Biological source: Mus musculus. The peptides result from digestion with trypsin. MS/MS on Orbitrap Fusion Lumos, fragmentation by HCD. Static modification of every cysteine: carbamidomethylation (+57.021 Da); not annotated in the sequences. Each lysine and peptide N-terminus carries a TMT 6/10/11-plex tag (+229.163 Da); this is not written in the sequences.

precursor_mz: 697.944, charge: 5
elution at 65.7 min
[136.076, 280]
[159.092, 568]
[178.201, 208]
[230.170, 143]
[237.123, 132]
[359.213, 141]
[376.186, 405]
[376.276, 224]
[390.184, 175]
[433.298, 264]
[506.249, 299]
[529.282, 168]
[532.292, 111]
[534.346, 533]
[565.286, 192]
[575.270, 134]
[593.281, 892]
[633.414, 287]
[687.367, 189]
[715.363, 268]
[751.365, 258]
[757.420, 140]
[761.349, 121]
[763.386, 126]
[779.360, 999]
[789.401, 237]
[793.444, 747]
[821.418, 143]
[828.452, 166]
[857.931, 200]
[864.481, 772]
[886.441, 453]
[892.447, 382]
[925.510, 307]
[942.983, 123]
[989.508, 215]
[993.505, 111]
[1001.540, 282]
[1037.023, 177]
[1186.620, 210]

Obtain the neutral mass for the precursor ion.
3484.684 Da, found by subtracting 1.00728 from the m/z and multiplying the difference by 5.

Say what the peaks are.
y1: 376.28
y2: 433.30
y3: 534.35
y4: 633.41
y5: 793.44
y6: 864.48
y7: 1001.54
y9: 1186.62
y12 2+: 789.40
y13 2+: 857.93
y14 2+: 886.44
y15 2+: 942.98
y16 2+: 993.51
y17 2+: 1037.02
y18 3+: 715.36
b1: 359.21
b2: 506.25
b3: 593.28
b4: 779.36
b5: 892.45
b3-CH4SO: 529.28
b3-H2O: 575.27
b4-H2O: 761.35
a3: 565.29
a4: 751.37
imm Y: 136.08
imm W: 159.09
whole tag: 230.17

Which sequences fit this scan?
EM[+15.9949]SWIADTYASTIGHYDINAHACVTGK (0.99)

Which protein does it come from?
Glutamate dehydrogenase 1, mitochondrial (Glud1, P26443), residues 232 to 258.

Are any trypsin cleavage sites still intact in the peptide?
None were missed.